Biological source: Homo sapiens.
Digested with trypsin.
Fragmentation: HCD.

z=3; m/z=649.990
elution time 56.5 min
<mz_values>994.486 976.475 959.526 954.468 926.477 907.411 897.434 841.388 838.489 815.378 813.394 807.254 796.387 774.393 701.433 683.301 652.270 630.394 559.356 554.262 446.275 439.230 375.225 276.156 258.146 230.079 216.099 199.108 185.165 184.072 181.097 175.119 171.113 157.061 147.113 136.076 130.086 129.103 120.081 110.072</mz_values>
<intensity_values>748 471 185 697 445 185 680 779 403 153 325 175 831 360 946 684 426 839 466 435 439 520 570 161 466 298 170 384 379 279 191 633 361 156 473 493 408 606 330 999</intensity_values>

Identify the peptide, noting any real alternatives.
GTFRDTYIPTIEDTYR
How sure: 0.99

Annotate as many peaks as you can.
y1 175.119; y3 439.230; y4 554.262; y5 683.301; y6 796.387; y7 897.434; y8 994.486; b7 841.388; b8 954.468; y8-H2O 976.475; y13-NH3++ 813.394; a8 926.477; int(PT-CO) 171.113; int(PT-H2O) 181.097; int(PT) 199.108; Imm-F 120.081; Imm-Y 136.076

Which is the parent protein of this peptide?
GTP-binding protein Di-Ras1 (DIRAS1, O95057), residues 30 to 45.

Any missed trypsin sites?
1 missed: after R4.

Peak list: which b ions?
b7 and b8.